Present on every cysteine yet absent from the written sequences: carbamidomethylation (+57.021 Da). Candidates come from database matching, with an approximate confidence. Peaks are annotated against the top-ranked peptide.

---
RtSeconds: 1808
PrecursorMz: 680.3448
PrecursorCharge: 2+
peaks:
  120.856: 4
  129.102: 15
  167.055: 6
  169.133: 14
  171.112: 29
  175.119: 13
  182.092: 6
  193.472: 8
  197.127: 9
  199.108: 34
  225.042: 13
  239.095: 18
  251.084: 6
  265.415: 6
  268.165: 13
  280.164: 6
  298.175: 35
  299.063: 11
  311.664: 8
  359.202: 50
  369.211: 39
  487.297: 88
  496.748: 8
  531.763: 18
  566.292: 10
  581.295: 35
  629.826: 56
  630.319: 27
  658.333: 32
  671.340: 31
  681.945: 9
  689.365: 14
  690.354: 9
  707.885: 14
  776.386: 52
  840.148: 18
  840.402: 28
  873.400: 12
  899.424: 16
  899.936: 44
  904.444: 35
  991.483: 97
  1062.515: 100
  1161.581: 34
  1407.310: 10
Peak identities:
169.133	internal PV-CO
171.112	a2
175.119	y1
197.127	internal PV
199.108	b2
268.165	internal PVA
280.164	b3-H2O
298.175	b3
359.202	y3
369.211	b4
487.297	y4
531.763	y10++
566.292	b6-H2O
581.295	y11++
629.826	y12++
671.340	b7
689.365	y6
776.386	y7
873.400	b9
904.444	y8
991.483	y9
1062.515	y10
1161.581	y11
First choice: TPVASQSSDKPSR
Confidence: almost certain, 99%
Chemical formula: C55H94N18O22 | Calculated mass: 1358.6790 Da | Precursor mass error: -2.9 ppm | Cleavages seen: 10 of 12 | From protein: Cell division cycle-associated protein 3 (CDCA3, Q99618) | Observed mass: 1358.675 Da | Stretches of unproven order: S8-D9, P11-S12

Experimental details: The sample under study is from Homo sapiens. Peptide fragmentation: HCD.